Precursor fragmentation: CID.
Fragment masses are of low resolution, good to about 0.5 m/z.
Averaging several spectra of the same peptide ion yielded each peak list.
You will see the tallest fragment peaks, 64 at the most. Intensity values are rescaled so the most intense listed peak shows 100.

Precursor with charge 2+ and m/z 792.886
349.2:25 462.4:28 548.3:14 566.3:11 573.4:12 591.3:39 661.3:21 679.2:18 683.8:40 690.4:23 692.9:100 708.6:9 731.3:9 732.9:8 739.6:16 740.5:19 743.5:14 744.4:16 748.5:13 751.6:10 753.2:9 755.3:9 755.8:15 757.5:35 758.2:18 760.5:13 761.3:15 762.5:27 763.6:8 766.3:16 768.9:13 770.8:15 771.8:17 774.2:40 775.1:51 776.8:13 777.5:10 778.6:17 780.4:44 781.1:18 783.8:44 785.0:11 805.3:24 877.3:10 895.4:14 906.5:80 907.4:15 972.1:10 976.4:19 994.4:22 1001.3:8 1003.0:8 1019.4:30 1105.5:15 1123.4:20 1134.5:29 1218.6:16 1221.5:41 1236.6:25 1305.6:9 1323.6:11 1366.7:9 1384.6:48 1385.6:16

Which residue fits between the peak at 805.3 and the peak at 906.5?
Observed difference: 101.2. Matching residue: threonine (T). Residue mass: 101.0.

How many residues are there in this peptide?
It contains 14 residues.

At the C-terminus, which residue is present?
K = lysine.

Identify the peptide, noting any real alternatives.
SIYSDLTDVELSDK
Confidence: 99%

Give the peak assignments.
y3 (349.2) | y4 (462.4) | b5-H2O (548.3) | b5 (566.3) | y5 (591.3) | b6-H2O (661.3) | b6 (679.2) | y6 (690.4) | y12^2 (692.9) | b7 (780.4) | precursor-H2O^2 (783.8) | y7 (805.3) | b8-H2O (877.3) | b8 (895.4) | y8 (906.5) | y8 iso1 (907.4) | b9-H2O (976.4) | b9 (994.4) | y9 (1019.4) | b10-H2O (1105.5) | b10 (1123.4) | y10 (1134.5) | b11-H2O (1218.6) | y11 (1221.5) | b11 (1236.6) | b12-H2O (1305.6) | b12 (1323.6) | y12-H2O (1366.7) | y12 (1384.6) | y12 iso1 (1385.6)

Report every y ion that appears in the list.
y3, y4, y5, y6, y7, y8, y9, y10, y11 and y12.

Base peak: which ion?
The m/z 692.9 peak is y12^2, meaning the last 12 residues (YSDLTDVELSDK), charge 2+.

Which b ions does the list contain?
b5, b6, b7, b8, b9, b10, b11 and b12.